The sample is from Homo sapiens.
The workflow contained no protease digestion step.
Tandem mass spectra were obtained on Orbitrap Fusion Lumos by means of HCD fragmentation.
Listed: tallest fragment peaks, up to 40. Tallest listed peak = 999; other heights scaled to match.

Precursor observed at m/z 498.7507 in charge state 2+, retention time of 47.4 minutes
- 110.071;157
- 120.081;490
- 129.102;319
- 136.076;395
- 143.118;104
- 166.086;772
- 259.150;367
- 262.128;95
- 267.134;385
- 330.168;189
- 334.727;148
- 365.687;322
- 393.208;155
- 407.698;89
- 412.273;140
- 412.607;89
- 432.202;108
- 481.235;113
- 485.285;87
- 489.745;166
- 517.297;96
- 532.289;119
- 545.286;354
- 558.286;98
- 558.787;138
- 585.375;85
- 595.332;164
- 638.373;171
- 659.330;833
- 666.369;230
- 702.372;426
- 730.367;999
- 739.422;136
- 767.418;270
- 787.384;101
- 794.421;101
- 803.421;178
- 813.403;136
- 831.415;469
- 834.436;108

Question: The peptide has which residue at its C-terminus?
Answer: The residue is phenylalanine (F).

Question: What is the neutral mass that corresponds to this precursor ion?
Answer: Neutral mass: 995.487 Da; formula: (m/z − 1.00728) × 2.

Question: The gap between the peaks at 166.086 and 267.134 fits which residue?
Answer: The interval measures 101.048 and matches threonine (T), residue mass 101.048.

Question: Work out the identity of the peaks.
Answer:
m/z 730.37: b7
m/z 659.33: b6
m/z 166.09: y1
m/z 120.08: imm F
m/z 831.42: b8
m/z 702.37: a7
m/z 267.13: y2
m/z 545.29: b5
m/z 365.69: b7²⁺
m/z 767.42: b8-CH4SO
m/z 666.37: b7-CH4SO
m/z 330.17: b6²⁺
m/z 803.42: a8
m/z 489.75: precursor-H2O²⁺
m/z 595.33: b6-CH4SO
m/z 813.40: b8-H2O
m/z 432.20: b4
m/z 407.70: b8-NH3²⁺

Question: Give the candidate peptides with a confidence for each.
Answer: RAM[Oxidation]GINATF
Reliability: 99%
Lower-ranked matches: none

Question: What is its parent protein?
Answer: Organic anion transporter 7 (SLC22A9, Q8IVM8), residues 468 to 476.

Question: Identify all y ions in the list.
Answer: y1 and y2.

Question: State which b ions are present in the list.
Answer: b4, b5, b6, b7 and b8.

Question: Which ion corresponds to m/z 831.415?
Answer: The m/z 831.415 peak is b8, meaning the first 8 residues (RAMGINAT), charge 1+.